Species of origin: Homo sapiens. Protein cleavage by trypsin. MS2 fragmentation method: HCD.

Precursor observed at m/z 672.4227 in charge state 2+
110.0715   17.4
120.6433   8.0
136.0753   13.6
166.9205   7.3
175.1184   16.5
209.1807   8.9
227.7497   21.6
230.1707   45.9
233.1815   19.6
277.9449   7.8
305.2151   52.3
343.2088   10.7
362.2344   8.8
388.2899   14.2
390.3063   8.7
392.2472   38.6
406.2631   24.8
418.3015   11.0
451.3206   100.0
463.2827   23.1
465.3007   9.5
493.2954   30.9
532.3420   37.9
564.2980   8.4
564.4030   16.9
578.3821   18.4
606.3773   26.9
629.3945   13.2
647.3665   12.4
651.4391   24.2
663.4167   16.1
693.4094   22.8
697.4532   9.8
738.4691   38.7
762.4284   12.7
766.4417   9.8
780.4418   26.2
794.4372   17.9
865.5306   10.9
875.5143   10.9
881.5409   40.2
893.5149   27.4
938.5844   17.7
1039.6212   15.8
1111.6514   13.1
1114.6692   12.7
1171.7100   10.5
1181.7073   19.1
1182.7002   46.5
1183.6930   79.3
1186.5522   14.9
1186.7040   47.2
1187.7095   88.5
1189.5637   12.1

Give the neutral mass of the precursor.
Neutral mass = 2 × (m/z − 1.00728) = 1342.831 Da.

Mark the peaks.
* 451.3206 = y1 +K(tmtpro)
* 564.4030 = y2 +L
* 651.4391 = y3 +S
* 738.4691 = y4 +S
* 938.5844 = y6 +LS
* 406.2631 = b1 +(tmtpro)-T
* 606.3773 = b3 +LS
* 693.4094 = b4 +S
* 780.4418 = b5 +S
* 762.4284 = b5-H2O
* 875.5143 = b6-H2O
* 578.3821 = a3
* 663.4167 = precursor-H2O++
* 305.2151 = intact tag

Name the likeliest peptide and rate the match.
{"(tmtpro)-TLSSSLK(tmtpro)": "90%", "(tmtpro)-TSLSSLK(tmtpro)": "5%"}
The order of two neighbouring residues is in doubt.
Apparently also in the isolation window: (tmtpro)-SAPSFVK(tmtpro) (2+), giving b2 463.2827, b4 647.3665, y3 697.4532, b5 794.4372, y5 881.5409